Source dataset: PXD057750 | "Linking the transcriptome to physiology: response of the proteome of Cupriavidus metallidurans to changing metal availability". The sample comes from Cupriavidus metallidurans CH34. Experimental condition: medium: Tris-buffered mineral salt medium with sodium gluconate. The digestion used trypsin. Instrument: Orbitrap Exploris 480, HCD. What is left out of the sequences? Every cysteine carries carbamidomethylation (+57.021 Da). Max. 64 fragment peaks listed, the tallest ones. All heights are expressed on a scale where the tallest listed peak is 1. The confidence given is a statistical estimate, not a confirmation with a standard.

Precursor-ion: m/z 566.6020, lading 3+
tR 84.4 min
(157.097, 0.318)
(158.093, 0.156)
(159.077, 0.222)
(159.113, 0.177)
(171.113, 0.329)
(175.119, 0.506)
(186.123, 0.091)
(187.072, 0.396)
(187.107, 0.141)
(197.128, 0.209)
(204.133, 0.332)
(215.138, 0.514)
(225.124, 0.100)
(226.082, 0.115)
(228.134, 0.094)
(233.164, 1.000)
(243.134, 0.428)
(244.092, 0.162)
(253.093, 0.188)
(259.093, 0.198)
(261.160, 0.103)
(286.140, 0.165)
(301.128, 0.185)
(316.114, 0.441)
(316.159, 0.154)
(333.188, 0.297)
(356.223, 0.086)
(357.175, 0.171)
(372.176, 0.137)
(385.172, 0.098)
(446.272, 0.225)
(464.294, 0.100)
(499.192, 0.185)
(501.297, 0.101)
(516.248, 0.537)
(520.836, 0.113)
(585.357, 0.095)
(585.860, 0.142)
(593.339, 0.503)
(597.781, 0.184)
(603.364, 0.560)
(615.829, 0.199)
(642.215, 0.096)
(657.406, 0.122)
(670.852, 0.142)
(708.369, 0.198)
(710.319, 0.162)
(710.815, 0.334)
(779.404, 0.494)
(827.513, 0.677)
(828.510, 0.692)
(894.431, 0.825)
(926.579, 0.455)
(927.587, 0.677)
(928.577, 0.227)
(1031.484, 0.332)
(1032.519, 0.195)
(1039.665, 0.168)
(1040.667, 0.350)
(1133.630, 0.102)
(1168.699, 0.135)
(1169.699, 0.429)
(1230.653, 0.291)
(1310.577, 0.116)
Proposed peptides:
1. FLQDYHDADFLSAR (confidence 0.99)
Error: -0.2 ppm; Share of listed intensity explained: 35%; Bonds covered: 10 of 13; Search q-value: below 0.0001; Stretches of unproven order: F1-L2, Q3-D4, S12-A13
Peak assignments:
y1-NH3: 158.093
y1: 175.119
a2: 233.164
b2: 261.160
y3-NH3: 316.159
y3: 333.188
LQD internal: 357.175
y4: 446.272
y9(2+): 516.248
y5: 593.339
y10(2+): 597.781
y6: 708.369
y12-H2O(2+): 710.319
y12-NH3(2+): 710.815
y7: 779.404
y8: 894.431
y9: 1031.484